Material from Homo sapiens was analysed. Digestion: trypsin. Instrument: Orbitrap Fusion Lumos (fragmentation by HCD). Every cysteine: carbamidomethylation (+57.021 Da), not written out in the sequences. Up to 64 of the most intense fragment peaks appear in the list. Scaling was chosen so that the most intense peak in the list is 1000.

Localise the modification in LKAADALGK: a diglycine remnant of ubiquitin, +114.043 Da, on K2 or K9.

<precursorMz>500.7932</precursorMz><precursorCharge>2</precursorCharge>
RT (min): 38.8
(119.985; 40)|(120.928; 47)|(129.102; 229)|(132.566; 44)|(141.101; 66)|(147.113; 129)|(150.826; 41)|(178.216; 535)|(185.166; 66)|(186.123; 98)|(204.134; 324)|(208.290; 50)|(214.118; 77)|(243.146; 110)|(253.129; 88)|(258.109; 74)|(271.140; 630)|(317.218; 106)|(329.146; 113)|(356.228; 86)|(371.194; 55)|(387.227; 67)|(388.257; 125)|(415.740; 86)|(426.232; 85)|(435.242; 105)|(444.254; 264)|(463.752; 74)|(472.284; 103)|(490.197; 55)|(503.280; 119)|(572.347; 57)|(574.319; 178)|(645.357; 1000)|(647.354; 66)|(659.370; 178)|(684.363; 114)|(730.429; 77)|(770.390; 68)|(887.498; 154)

The site turns out to be K2: LK[GG]AADALGK. On the basis of y2 at 204.134, y6 at 574.319 and y7 at 645.357, the site that fits is K2, not K9.

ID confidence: high
Peak annotations: {"129.102": "y1-H2O", "147.113": "y1", "186.123": "y2-H2O", "204.134": "y2", "258.109": "int AAD", "317.218": "y3", "329.146": "int AADA", "356.228": "b2", "371.194": "int ADAL", "388.257": "y4", "435.242": "y8-H2O²⁺", "444.254": "y8²⁺", "503.280": "y5", "574.319": "y6", "645.357": "y7", "684.363": "b6", "887.498": "y8"}